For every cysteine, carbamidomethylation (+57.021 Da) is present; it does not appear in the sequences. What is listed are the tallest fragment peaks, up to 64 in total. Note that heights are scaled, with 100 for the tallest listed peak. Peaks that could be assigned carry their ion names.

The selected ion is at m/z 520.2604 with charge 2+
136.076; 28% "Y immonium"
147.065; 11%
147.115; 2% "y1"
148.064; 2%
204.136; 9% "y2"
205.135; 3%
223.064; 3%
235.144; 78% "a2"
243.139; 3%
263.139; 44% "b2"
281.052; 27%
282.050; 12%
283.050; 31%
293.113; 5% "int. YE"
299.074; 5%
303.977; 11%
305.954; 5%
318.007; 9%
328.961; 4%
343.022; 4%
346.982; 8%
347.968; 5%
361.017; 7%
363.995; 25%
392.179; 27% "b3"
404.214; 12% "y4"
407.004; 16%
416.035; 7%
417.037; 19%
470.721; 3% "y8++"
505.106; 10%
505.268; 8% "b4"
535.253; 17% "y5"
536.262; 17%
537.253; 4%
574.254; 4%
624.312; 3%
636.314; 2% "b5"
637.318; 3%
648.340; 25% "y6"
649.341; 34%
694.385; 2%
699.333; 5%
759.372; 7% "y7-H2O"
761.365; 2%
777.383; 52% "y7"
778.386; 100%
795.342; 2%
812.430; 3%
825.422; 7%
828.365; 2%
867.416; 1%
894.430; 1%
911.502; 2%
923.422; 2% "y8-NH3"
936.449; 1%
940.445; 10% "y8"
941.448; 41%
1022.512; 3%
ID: VYELMAEGK
P(correct): 0.99
Not ruled out: n/a
Bond coverage: 7 of 8
Observed mass: 1038.506 Da

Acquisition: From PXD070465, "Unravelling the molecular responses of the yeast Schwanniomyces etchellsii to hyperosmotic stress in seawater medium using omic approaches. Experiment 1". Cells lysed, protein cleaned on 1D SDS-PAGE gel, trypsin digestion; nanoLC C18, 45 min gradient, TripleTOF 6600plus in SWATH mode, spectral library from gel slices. Conditions of this sample: organism: Schwanniomyces etchellsii; strain: CECT 11406; material: yeast cells. Protease: trypsin. Instrument of acquisition: TripleTOF 6600+.